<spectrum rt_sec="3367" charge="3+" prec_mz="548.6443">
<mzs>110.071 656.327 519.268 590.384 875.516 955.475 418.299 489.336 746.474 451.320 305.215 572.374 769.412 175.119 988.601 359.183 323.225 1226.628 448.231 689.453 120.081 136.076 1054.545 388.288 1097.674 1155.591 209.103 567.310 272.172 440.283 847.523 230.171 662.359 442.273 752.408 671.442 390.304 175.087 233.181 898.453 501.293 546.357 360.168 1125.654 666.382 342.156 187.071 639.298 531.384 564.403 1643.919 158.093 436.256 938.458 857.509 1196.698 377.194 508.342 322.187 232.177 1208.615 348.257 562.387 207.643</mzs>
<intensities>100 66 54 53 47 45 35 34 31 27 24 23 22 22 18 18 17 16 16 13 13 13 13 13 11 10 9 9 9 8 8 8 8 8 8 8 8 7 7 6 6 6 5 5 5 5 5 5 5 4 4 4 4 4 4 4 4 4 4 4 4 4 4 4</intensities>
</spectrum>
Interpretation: [+304.2071]-HYGLNQLLEPR
Estimated confidence: weak
What each peak is: Imm-H (110.07); Imm-Y (136.08); y1-NH3 (158.09); y1 (175.12); y2 (272.17); whole tag (305.22); b1 (442.27); b3 (662.36); precursor (1643.92)

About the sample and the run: The biological source of the sample is Rattus norvegicus. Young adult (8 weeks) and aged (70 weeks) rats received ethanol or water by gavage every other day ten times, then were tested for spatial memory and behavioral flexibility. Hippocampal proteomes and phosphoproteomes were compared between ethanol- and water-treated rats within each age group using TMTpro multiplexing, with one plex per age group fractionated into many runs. Sample conditions: material: hippocampus; time: aged (70 weeks old at start); tmt mix: ethanol gavage and water gavage rats; fraction: 8. Proteolysis was carried out with trypsin. The experiment used Q Exactive HF as its mass spectrometer.